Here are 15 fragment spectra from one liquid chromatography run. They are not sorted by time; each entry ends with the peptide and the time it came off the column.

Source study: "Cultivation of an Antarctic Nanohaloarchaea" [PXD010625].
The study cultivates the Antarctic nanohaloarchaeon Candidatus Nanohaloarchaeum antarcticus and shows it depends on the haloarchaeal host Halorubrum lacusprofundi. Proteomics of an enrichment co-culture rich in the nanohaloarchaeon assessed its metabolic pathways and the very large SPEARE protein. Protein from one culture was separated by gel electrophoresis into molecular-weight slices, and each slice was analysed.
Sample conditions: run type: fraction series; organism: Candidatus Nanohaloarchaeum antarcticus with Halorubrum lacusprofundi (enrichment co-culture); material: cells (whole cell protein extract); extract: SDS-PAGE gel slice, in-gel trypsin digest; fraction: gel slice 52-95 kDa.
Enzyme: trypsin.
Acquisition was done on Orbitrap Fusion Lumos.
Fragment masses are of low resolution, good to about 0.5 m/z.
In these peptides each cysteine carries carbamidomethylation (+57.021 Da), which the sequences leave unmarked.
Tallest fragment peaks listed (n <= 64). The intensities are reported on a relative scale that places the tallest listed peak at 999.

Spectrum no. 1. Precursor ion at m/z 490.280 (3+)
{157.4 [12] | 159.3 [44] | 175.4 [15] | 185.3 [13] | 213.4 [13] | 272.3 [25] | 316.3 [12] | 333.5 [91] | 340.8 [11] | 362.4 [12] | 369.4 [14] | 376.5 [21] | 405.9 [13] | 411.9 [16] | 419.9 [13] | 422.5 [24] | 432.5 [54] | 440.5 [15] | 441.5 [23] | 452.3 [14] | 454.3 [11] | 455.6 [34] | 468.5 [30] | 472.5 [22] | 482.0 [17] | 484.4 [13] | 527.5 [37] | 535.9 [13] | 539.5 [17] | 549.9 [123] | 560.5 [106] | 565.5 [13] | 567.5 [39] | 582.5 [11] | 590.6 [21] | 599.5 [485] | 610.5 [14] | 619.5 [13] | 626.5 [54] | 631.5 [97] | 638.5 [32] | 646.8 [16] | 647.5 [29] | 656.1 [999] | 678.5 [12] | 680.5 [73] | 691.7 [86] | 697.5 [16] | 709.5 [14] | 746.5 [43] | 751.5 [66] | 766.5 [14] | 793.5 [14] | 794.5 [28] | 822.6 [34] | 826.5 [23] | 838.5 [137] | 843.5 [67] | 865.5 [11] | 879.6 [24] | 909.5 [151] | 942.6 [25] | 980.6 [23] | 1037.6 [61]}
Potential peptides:
  SALVRVPDAAGVSAR: 0.99
Interpreted peaks: [(159.3, "b2"), (272.3, "b3"), (333.5, "y3"), (422.5, "y9²⁺"), (432.5, "y4"), (527.5, "b5"), (549.9, "y11²⁺"), (560.5, "y6"), (590.6, "y12-H2O²⁺"), (599.5, "y12²⁺"), (626.5, "b6"), (631.5, "y7"), (656.1, "y13²⁺"), (691.7, "y14²⁺"), (746.5, "y8"), (838.5, "b8"), (843.5, "y9"), (909.5, "b9"), (942.6, "y10"), (980.6, "b10"), (1037.6, "b11")]
Retention time: 28.1 min

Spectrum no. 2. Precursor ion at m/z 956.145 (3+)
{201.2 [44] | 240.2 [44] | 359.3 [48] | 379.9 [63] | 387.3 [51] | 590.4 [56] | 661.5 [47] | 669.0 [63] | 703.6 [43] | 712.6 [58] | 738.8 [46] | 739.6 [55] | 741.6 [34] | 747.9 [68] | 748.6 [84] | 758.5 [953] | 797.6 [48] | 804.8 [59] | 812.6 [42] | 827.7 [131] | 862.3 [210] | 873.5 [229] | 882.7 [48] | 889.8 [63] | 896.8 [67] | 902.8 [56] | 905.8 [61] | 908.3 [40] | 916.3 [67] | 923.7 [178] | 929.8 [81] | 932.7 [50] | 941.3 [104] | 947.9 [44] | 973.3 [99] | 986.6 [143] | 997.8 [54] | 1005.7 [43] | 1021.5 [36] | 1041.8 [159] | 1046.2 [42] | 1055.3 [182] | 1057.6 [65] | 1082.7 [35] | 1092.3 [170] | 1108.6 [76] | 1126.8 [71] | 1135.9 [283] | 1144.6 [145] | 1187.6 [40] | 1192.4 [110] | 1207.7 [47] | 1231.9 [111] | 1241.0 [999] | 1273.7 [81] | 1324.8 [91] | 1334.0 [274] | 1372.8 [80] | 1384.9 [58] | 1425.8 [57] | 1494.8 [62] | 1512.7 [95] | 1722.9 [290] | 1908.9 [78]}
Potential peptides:
  VTGEPLSTHVSRDDVESALDPAASVASR: 0.99
Interpreted peaks: [(201.2, "b2"), (240.2, "b3-H2O"), (359.3, "a4"), (379.9, "y8²⁺"), (387.3, "b4"), (590.4, "y6"), (661.5, "y7"), (747.9, "b14²⁺"), (758.5, "y8"), (797.6, "b15²⁺"), (827.7, "y24³⁺"), (862.3, "b16²⁺"), (873.5, "y9"), (905.8, "b17²⁺"), (923.7, "y18²⁺"), (941.3, "b18²⁺"), (973.3, "y19²⁺"), (986.6, "y10"), (997.8, "b19²⁺"), (1021.5, "b10"), (1041.8, "y20²⁺"), (1046.2, "b20-H2O²⁺"), (1055.3, "b20²⁺"), (1057.6, "y11"), (1092.3, "y21²⁺"), (1108.6, "b11"), (1135.9, "y22²⁺"), (1144.6, "y12"), (1192.4, "y23²⁺"), (1231.9, "y24-H2O²⁺"), (1241.0, "y24²⁺"), (1273.7, "y13"), (1324.8, "y26-H2O²⁺"), (1334.0, "y26²⁺"), (1372.8, "y14"), (1494.8, "b14"), (1722.9, "b16")]
Retention time: 31.2 min

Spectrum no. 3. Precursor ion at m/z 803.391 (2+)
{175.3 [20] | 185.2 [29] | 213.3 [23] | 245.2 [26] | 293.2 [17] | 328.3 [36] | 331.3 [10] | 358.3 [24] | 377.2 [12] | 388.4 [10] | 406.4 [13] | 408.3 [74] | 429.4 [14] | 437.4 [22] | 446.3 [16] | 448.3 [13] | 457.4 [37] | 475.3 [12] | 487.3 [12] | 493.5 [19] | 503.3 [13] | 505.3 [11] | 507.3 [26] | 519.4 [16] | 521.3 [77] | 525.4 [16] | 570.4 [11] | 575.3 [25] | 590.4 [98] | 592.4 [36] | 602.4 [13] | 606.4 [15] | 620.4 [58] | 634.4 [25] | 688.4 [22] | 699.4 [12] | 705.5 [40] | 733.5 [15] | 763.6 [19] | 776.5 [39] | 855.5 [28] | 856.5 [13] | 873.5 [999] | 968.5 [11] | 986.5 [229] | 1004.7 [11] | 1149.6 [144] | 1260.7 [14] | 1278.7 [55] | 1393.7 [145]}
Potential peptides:
  VLDEYLPADAAASDR: 0.99
Interpreted peaks: [(175.3, "y1"), (185.2, "a2"), (213.3, "b2"), (328.3, "b3"), (377.2, "y3"), (437.4, "y9²⁺"), (448.3, "y4"), (457.4, "b4"), (519.4, "y5"), (575.3, "y11²⁺"), (590.4, "y6"), (592.4, "a5"), (602.4, "b5-H2O"), (620.4, "b5"), (776.5, "y8"), (855.5, "y9-H2O"), (873.5, "y9"), (986.5, "y10"), (1149.6, "y11"), (1278.7, "y12"), (1393.7, "y13")]
Retention time: 31.2 min

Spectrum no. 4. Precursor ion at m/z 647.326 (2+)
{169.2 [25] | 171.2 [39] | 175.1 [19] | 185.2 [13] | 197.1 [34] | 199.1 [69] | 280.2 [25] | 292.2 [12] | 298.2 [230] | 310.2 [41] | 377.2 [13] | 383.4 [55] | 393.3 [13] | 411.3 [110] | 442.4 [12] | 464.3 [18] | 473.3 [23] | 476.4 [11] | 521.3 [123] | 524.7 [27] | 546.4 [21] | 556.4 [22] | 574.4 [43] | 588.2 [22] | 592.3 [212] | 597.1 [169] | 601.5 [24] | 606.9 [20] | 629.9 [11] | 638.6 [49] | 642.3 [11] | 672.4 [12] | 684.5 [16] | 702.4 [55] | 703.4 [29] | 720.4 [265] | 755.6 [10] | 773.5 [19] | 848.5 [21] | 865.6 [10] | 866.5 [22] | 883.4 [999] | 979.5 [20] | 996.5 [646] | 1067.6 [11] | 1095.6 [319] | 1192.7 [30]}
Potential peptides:
  TPVIYQAGSSDR: 0.99
Interpreted peaks: [(171.2, "a2"), (199.1, "b2"), (280.2, "b3-H2O"), (298.2, "b3"), (377.2, "y3"), (383.4, "a4"), (393.3, "b4-H2O"), (411.3, "b4"), (464.3, "y4"), (521.3, "y5"), (546.4, "a5"), (556.4, "b5-H2O"), (574.4, "b5"), (592.3, "y6"), (597.1, "y11²⁺"), (638.6, "prec-H2O²⁺"), (720.4, "y7"), (773.5, "b7"), (866.5, "y8-NH3"), (883.4, "y8"), (979.5, "y9-NH3"), (996.5, "y9"), (1095.6, "y10"), (1192.7, "y11")]
Retention time: 25.9 min

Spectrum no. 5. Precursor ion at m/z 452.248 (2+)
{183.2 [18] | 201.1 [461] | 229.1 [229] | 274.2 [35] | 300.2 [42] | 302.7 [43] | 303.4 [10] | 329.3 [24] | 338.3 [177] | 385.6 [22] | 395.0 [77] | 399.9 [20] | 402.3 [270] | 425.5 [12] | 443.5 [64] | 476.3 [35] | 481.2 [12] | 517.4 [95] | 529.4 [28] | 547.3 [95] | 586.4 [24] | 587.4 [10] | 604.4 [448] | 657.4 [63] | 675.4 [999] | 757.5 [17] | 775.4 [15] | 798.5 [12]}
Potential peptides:
  DLASDVRK: 0.99
Interpreted peaks: [(201.1, "a2"), (229.1, "b2"), (300.2, "b3"), (302.7, "y5²⁺"), (329.3, "y6-H2O²⁺"), (338.3, "y6²⁺"), (395.0, "y7²⁺"), (402.3, "y3"), (443.5, "prec-H2O²⁺"), (517.4, "y4"), (586.4, "y5-H2O"), (604.4, "y5"), (657.4, "y6-H2O"), (675.4, "y6"), (757.5, "b7")]
Retention time: 22.7 min

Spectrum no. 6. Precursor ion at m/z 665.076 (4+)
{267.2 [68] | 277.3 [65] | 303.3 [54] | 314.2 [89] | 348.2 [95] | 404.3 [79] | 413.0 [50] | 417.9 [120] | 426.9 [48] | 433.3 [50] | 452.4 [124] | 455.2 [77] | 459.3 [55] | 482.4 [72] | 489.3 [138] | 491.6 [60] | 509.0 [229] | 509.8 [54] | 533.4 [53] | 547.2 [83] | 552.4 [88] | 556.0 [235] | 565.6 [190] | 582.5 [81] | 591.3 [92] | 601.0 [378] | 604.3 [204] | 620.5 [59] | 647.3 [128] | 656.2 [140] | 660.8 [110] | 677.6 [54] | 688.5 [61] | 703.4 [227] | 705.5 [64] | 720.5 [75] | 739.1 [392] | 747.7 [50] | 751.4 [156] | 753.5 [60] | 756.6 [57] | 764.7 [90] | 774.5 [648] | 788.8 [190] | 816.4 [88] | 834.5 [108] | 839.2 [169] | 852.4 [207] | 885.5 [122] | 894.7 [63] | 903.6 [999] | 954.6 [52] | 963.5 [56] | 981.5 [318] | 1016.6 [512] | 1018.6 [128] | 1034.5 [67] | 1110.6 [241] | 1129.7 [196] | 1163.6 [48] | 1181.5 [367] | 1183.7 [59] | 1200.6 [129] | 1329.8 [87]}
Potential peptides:
  FFDRNATEEAFEALIEAVDGEKR: 0.99
Interpreted peaks: [(267.2, "a2"), (277.3, "b2-H2O"), (303.3, "y2"), (426.9, "b7²⁺"), (452.4, "y8²⁺"), (489.3, "y4"), (509.0, "y9²⁺"), (556.0, "b9²⁺"), (565.6, "y10²⁺"), (591.3, "b10²⁺"), (601.0, "y11²⁺"), (604.3, "y5"), (660.8, "prec-H2O⁴⁺"), (703.4, "y6"), (720.5, "b12-H2O²⁺"), (739.1, "y13²⁺"), (751.4, "b6"), (764.7, "b13²⁺"), (774.5, "y7 or y14²⁺"), (788.8, "y21³⁺"), (834.5, "b7-H2O"), (839.2, "y15²⁺"), (852.4, "b7"), (885.5, "y8-H2O"), (894.7, "y16-H2O²⁺"), (903.6, "y8 or y16²⁺"), (963.5, "b8-H2O"), (981.5, "b8"), (1016.6, "y9"), (1018.6, "b18-H2O²⁺"), (1110.6, "b9"), (1129.7, "y10"), (1163.6, "b10-H2O"), (1181.5, "b10"), (1183.7, "y11-NH3"), (1200.6, "y11"), (1329.8, "y12")]
Retention time: 43.3 min

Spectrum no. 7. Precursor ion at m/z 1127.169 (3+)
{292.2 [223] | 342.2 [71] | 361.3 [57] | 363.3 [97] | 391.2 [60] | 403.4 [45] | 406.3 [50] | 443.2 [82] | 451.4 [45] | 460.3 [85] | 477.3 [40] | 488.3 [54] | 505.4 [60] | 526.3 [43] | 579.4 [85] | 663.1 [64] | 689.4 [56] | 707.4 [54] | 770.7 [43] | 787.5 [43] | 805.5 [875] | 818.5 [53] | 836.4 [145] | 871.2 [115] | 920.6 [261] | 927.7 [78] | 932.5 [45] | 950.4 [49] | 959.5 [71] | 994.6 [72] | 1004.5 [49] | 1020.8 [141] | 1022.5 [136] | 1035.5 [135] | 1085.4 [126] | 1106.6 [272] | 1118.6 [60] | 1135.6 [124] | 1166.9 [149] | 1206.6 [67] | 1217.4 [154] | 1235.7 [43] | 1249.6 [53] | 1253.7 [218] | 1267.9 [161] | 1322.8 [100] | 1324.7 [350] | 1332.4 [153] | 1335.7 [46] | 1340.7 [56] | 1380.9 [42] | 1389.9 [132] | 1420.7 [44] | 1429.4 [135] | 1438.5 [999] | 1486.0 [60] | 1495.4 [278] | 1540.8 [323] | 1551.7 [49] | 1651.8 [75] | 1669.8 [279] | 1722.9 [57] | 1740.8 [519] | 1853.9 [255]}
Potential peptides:
  AGYVNPDETTYEWLAETDAFADDPEKFER: 0.99
Interpreted peaks: [(292.2, "b3"), (363.3, "a4"), (391.2, "b4"), (403.4, "y6²⁺"), (451.4, "y3"), (477.3, "a5"), (488.3, "b5-NH3"), (505.4, "b5"), (579.4, "y4"), (663.1, "y11²⁺"), (689.4, "a7"), (787.5, "y6-H2O"), (805.5, "y6"), (818.5, "a8"), (871.2, "y15²⁺"), (920.6, "y7"), (927.7, "y16²⁺"), (1020.8, "y17²⁺"), (1035.5, "y8"), (1085.4, "y18²⁺"), (1106.6, "y9"), (1166.9, "y19²⁺"), (1217.4, "y20²⁺"), (1235.7, "y10-H2O"), (1253.7, "y10"), (1267.9, "y21²⁺"), (1324.7, "y11"), (1332.4, "y22²⁺"), (1340.7, "b12"), (1389.9, "y23²⁺"), (1429.4, "y24-H2O²⁺"), (1438.5, "y24²⁺"), (1495.4, "y25²⁺"), (1540.8, "y13"), (1651.8, "y14-H2O"), (1669.8, "y14"), (1722.9, "y15-H2O"), (1740.8, "y15"), (1853.9, "y16")]
Retention time: 39.5 min

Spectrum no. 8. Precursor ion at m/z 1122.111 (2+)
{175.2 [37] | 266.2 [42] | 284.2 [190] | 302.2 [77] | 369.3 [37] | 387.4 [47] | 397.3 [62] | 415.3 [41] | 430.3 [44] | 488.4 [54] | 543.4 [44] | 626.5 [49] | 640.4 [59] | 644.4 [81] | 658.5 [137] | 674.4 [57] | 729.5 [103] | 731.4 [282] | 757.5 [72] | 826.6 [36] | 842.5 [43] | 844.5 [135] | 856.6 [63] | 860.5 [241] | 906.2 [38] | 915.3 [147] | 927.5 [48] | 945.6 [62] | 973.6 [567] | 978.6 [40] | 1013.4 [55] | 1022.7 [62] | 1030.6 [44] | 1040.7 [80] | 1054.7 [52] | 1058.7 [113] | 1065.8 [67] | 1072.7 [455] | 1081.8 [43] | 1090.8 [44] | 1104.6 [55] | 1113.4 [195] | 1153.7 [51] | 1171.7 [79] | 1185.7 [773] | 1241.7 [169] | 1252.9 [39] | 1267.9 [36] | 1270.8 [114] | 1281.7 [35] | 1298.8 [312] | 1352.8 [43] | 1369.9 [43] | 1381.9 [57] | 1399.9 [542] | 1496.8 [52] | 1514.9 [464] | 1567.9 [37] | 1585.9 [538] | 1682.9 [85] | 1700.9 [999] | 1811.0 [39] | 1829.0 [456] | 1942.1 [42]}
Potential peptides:
  LSTIKDADTILVLEGGEIAER: 0.99
Interpreted peaks: [(175.2, "y1"), (284.2, "b3-H2O"), (302.2, "b3"), (387.4, "a4"), (397.3, "b4-H2O"), (415.3, "b4"), (488.4, "y4"), (543.4, "b5"), (640.4, "b6-H2O"), (658.5, "b6"), (674.4, "y6"), (729.5, "b7"), (731.4, "y7"), (826.6, "b8-H2O"), (844.5, "b8"), (860.5, "y8"), (906.2, "y17-H2O²⁺"), (915.3, "y17²⁺"), (927.5, "b9-H2O"), (945.6, "b9"), (973.6, "y9"), (1030.6, "a10"), (1040.7, "b10-H2O"), (1054.7, "y10-H2O"), (1058.7, "b10"), (1065.8, "y20²⁺"), (1072.7, "y10"), (1113.4, "prec-H2O²⁺"), (1153.7, "b11-H2O"), (1171.7, "b11"), (1185.7, "y11"), (1252.9, "b12-H2O"), (1270.8, "b12"), (1281.7, "y12-NH3"), (1298.8, "y12"), (1381.9, "y13-H2O"), (1399.9, "y13"), (1496.8, "y14-H2O"), (1514.9, "y14"), (1567.9, "y15-H2O"), (1585.9, "y15"), (1682.9, "y16-H2O"), (1700.9, "y16"), (1811.0, "y17-H2O"), (1829.0, "y17"), (1942.1, "y18")]
Retention time: 36.3 min

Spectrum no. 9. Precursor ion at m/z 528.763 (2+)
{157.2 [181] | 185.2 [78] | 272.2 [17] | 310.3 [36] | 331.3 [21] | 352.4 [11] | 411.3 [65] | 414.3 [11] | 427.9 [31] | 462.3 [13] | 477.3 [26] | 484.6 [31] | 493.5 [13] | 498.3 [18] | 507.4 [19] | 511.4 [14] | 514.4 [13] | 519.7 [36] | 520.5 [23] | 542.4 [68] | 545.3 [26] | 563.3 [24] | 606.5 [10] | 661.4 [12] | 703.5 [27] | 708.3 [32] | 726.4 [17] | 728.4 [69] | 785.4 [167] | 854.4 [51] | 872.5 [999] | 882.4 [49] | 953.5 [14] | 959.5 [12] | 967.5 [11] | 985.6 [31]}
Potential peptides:
  ALSGWMTYK: 0.99
Interpreted peaks: [(157.2, "a2"), (185.2, "b2"), (272.2, "b3"), (310.3, "y2"), (411.3, "y3"), (427.9, "y7-H2O²⁺"), (519.7, "prec-H2O²⁺"), (542.4, "y4"), (728.4, "y5"), (785.4, "y6"), (854.4, "y7-H2O"), (872.5, "y7"), (882.4, "a8"), (967.5, "y8-H2O"), (985.6, "y8")]
Retention time: 32.2 min

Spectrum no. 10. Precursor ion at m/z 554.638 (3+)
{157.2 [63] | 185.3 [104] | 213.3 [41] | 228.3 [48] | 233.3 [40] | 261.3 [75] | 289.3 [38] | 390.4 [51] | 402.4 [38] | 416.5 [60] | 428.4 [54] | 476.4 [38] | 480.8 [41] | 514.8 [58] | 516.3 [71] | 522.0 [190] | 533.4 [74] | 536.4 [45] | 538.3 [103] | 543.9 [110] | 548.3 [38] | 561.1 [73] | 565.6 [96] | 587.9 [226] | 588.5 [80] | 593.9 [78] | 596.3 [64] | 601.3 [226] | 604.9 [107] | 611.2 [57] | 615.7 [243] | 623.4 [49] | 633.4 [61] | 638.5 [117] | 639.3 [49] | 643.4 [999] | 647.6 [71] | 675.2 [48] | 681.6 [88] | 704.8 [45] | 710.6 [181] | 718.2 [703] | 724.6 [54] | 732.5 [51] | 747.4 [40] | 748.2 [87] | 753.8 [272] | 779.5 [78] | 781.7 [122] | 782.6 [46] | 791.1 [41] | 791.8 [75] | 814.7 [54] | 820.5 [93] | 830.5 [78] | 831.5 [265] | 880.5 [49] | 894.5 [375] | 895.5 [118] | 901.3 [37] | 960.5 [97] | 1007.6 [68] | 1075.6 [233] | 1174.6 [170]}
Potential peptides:
  VKFLVDEWGADKVR: 0.99
Interpreted peaks: [(157.2, "y1-H2O"), (228.3, "b2"), (402.4, "y3"), (480.8, "y8²⁺"), (522.0, "y13³⁺"), (587.9, "y10²⁺"), (718.2, "y12²⁺"), (831.5, "y7 or b7"), (960.5, "y8"), (1075.6, "y9"), (1174.6, "y10")]
Retention time: 31.5 min

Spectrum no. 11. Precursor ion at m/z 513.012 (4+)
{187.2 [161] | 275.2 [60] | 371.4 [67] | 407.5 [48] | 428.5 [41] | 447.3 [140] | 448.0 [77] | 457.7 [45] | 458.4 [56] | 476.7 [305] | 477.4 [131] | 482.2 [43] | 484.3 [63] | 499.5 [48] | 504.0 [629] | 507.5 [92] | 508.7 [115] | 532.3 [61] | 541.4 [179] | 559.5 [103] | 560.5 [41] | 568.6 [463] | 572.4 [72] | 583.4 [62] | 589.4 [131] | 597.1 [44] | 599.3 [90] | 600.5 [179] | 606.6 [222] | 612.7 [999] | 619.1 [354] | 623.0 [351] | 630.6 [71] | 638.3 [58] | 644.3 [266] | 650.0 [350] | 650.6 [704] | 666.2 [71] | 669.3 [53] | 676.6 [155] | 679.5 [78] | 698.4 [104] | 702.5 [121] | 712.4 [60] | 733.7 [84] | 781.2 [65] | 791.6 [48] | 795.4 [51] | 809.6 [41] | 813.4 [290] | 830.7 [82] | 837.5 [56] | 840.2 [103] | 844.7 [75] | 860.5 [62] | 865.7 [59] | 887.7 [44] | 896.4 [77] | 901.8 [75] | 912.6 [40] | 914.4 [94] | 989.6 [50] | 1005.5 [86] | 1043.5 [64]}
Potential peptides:
  TLRPDDDTEIYRAVEGAK: 0.99
Interpreted peaks: [(187.2, "a2"), (275.2, "y3"), (371.4, "b3"), (447.3, "y8²⁺"), (504.0, "y9²⁺"), (508.7, "prec-H2O⁴⁺"), (559.5, "y10-H2O²⁺"), (568.6, "y10²⁺"), (583.4, "b5"), (612.7, "y16³⁺"), (619.1, "y11²⁺"), (650.0, "y17³⁺"), (676.6, "y12²⁺"), (698.4, "b6"), (712.4, "y7-H2O"), (733.7, "y13²⁺"), (791.6, "y14²⁺"), (795.4, "b7-H2O"), (813.4, "b7"), (840.2, "y15²⁺"), (896.4, "b8-H2O"), (914.4, "b8"), (1043.5, "b9")]
Retention time: 29.9 min

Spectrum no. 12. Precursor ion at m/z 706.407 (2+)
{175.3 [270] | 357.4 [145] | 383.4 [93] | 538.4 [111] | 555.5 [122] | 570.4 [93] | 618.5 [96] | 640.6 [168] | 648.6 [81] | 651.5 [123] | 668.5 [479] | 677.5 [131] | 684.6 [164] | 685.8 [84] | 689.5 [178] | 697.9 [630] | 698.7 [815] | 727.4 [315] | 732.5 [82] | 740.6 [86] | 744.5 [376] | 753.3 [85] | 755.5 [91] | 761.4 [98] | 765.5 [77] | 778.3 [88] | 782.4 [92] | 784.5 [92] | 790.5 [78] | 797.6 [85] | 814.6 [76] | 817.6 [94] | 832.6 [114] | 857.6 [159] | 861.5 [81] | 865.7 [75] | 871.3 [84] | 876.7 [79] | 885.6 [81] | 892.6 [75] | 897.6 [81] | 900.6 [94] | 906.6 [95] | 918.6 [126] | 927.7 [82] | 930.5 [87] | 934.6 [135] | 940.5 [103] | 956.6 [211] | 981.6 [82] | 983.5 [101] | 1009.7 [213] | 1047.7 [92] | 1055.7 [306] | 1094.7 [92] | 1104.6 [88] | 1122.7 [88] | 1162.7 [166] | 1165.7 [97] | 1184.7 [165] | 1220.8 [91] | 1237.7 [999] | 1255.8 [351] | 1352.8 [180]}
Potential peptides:
  RAEVVIPPFIDR: 0.99
Interpreted peaks: [(175.3, "y1"), (357.4, "b3"), (383.4, "b7²⁺"), (538.4, "b5-NH3"), (555.5, "b5"), (651.5, "b6-NH3"), (668.5, "b6"), (727.4, "y6-NH3"), (744.5, "y6"), (765.5, "b7"), (857.6, "y7"), (956.6, "y8"), (1009.7, "b9"), (1055.7, "y9"), (1094.7, "a10"), (1122.7, "b10"), (1184.7, "y10"), (1220.8, "b11-NH3"), (1237.7, "b11"), (1255.8, "y11")]
Retention time: 34.3 min

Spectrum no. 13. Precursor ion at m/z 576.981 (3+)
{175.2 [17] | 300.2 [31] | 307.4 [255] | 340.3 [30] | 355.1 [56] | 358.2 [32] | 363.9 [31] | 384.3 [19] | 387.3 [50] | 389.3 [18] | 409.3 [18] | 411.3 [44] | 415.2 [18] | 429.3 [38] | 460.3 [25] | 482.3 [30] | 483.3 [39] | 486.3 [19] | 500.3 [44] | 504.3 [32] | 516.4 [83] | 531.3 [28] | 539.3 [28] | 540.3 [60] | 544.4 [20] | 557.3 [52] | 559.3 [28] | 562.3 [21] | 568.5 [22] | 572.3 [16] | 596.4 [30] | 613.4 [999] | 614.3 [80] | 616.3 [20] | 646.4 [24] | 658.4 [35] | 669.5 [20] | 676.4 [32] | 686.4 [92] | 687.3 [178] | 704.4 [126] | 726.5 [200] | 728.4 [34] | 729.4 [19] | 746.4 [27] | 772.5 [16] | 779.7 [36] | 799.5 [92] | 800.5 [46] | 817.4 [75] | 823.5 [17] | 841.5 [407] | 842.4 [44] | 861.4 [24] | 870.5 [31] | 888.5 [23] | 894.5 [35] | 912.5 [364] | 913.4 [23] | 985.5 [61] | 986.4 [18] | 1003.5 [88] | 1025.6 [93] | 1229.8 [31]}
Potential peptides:
  AANTAAGFLAELPEVVR: 0.99
Interpreted peaks: [(175.2, "y1"), (300.2, "y5²⁺"), (358.2, "b4"), (411.3, "b5-H2O"), (429.3, "b5"), (482.3, "b6-H2O"), (483.3, "b6-NH3"), (504.3, "y9-H2O²⁺"), (539.3, "b7-H2O"), (540.3, "b7-NH3"), (557.3, "b7"), (686.4, "y13²⁺ or b8-H2O"), (687.3, "b8-NH3"), (704.4, "b8"), (799.5, "b9-H2O"), (817.4, "b9"), (841.5, "y7"), (842.4, "y7+i"), (870.5, "b10-H2O"), (888.5, "b10"), (894.5, "y8-H2O"), (912.5, "y8"), (913.4, "y8+i"), (1025.6, "y9"), (1229.8, "y11")]
Retention time: 41.6 min

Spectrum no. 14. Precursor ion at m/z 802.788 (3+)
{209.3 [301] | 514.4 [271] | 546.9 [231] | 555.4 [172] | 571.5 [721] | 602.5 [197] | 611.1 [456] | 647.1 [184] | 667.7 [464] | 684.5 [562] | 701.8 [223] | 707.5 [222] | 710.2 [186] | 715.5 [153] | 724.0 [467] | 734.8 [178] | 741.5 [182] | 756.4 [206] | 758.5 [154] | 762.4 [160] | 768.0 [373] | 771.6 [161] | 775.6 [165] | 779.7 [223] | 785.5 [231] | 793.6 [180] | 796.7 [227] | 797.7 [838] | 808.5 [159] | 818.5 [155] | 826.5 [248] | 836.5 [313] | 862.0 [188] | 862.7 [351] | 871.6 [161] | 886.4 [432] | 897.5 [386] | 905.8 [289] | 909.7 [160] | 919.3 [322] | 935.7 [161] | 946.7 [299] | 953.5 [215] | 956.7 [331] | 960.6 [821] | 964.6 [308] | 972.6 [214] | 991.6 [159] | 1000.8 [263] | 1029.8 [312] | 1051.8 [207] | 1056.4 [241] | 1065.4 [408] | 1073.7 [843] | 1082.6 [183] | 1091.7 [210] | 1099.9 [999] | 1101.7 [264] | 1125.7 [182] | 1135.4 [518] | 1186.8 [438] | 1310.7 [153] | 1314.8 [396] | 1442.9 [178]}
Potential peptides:
  HAAQGLEEKKQILYLLGPVGGGK: 0.99
Interpreted peaks: [(209.3, "b2 or y5²⁺"), (514.4, "y6"), (546.9, "b10²⁺"), (571.5, "y7"), (611.1, "b11²⁺"), (667.7, "b12²⁺"), (684.5, "y8"), (707.5, "b7"), (724.0, "b13²⁺"), (797.7, "y9"), (808.5, "a8"), (818.5, "b8-H2O"), (836.5, "b8"), (862.0, "b15²⁺"), (909.7, "b16-H2O²⁺"), (960.6, "y10"), (964.6, "b9"), (1073.7, "y11 or b20²⁺"), (1099.9, "y21²⁺"), (1135.4, "y22²⁺"), (1186.8, "y12"), (1314.8, "y13"), (1442.9, "y14")]
Retention time: 32.6 min

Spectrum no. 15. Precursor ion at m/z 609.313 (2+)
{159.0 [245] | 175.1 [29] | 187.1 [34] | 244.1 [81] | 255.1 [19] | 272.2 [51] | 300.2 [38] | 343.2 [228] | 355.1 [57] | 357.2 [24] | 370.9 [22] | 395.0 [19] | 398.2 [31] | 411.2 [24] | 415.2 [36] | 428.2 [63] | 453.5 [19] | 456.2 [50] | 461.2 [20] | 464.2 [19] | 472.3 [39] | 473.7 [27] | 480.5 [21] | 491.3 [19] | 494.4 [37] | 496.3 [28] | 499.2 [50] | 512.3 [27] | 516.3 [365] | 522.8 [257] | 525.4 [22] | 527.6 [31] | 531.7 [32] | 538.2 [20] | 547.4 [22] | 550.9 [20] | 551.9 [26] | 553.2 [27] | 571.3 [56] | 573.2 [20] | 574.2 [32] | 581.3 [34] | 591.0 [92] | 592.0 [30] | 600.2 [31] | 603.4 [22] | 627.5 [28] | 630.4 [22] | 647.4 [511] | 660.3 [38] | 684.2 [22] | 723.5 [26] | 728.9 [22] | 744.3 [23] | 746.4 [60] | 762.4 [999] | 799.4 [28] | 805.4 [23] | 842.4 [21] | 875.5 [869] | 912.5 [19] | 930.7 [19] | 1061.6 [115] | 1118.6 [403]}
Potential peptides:
  VGWLDMPMLR: 0.99
Interpreted peaks: [(159.0, "imm W"), (175.1, "y1"), (343.2, "b3"), (428.2, "a4"), (456.2, "b4"), (499.2, "y4-NH3"), (516.3, "y4"), (571.3, "b5"), (630.4, "y5-NH3"), (647.4, "y5"), (744.3, "y6-H2O"), (762.4, "y6"), (799.4, "b7"), (875.5, "y7"), (912.5, "b8-H2O"), (1061.6, "y8"), (1118.6, "y9")]
Retention time: 40.3 min